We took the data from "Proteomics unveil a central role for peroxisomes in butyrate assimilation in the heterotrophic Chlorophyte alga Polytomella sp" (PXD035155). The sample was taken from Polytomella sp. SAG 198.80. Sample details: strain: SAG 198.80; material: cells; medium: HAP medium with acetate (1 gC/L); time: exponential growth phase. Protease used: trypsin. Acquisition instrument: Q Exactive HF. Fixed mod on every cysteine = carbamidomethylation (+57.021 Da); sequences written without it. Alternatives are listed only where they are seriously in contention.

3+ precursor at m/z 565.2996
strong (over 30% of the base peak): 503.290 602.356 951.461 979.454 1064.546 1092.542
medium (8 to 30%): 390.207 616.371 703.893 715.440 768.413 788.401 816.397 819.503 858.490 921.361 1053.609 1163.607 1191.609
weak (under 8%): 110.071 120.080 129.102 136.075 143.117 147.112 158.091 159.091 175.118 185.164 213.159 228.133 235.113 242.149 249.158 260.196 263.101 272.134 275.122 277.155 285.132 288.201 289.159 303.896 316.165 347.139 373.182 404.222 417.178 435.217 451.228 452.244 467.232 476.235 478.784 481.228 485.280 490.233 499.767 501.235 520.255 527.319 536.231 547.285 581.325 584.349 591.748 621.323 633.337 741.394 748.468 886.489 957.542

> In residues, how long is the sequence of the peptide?
Its length is 16 residues.

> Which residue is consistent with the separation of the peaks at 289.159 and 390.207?
Spacing 101.048 -> threonine (T), residue mass 101.048.

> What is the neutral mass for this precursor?
1692.877 Da, where the mass equals 3 times (m/z − 1.00728).

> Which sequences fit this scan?
GTEGRPFAYLVLTGGR
Probability: 0.99

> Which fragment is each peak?
imm. F (120.08) | imm. Y (136.08) | y1-NH3 (158.09) | y1 (175.12) | LV-CO internal (185.16) | LV internal (213.16) | y3-NH3 (272.13) | y3 (289.16) | PFA internal (316.17) | b7 2+ (373.18) | y4 (390.21) | b9-H2O 2+ (481.23) | y5-H2O (485.28) | b9 2+ (490.23) | b5 (501.24) | y5 (503.29) | y6-H2O (584.35) | y6 (602.36) | y13 2+ (703.89) | y7 (715.44) | y14 2+ (768.41) | a8 (788.40) | b8 (816.40) | a9 (951.46) | b9 (979.45) | a10 (1064.55) | b10 (1092.54) | a11 (1163.61) | b11 (1191.61)

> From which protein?
Cytochrome b-c1 complex subunit Rieske, mitochondrial (PPAR00522_LOCUS325, A0A7S0UN45, Polytomella parva), residues 86 to 101.

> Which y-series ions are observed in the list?
y1, y3, y4, y5, y6, y7, y13 and y14.

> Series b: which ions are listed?
b5, b7, b8, b9, b10 and b11.

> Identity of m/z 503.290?
The peak at m/z 503.290 is y5: the last 5 residues (LTGGR), charge 1+.